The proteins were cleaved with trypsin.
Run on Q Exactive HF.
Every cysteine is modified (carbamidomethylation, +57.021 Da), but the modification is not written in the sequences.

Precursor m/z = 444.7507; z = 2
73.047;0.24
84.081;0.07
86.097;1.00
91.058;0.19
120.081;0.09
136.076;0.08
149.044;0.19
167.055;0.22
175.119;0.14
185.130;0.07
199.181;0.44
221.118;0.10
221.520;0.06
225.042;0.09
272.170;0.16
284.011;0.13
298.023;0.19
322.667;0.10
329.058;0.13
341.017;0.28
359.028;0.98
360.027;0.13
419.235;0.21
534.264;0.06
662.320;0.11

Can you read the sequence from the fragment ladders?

A neutral mass of 887.487 Da follows from the precursor at m/z 444.7507 with charge 2+.

y ladder, read from the C-terminal end, beginning with water plus a proton (19.018):
y1 175.119: +156.101 = R
y2 272.170: +97.051 = P
y3 419.235: +147.065 = F
y4 534.264: +115.029 = D
y5 662.320: +128.056 = Q
MH+ exceeds the last y ion by 226.17, corresponding to tentatively L/I + L/I

Reading, N- to C-terminus: [226.17]QDFPR (unresolved stretches are given as masses).

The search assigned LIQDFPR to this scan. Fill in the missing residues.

226.17: LI, 226.168 by calculation
Whole peptide: calculated 887.487 Da, measured 887.487.

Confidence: 0.99
Interpreted peaks:
86.097: imm(L/I)
199.181: a2+
419.235: y3+
272.170: y2+
175.119: y1+
662.320: y5+
120.081: imm(F)
534.264: y4+